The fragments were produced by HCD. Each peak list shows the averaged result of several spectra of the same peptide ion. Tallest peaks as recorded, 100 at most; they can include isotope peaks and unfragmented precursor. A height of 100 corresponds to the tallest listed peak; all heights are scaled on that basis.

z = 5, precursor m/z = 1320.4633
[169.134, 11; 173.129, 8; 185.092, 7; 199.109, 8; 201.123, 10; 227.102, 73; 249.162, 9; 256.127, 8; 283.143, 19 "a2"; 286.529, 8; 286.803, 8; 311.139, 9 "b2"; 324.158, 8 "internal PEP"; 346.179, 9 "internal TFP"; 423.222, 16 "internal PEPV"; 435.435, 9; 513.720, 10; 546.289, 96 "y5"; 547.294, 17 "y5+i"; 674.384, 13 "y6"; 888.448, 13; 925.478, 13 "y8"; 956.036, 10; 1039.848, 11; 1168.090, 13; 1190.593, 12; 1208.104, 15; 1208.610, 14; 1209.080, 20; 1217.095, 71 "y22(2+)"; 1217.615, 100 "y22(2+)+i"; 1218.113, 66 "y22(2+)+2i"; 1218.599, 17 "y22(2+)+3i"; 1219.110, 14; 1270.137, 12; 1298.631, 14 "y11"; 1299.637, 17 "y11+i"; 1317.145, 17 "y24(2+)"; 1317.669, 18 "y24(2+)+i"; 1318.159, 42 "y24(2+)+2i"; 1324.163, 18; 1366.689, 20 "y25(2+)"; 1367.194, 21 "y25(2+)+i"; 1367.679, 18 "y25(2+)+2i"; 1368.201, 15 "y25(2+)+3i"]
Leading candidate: YFPEPVTVSWNSGALTSGVHTFPAVLQSSGLYSLSSVVTVPSSSLGTQTYIC[Carbamidomethyl]NVNHKPSNTK (uncertain, 60%); none of these (uncertain, 40%)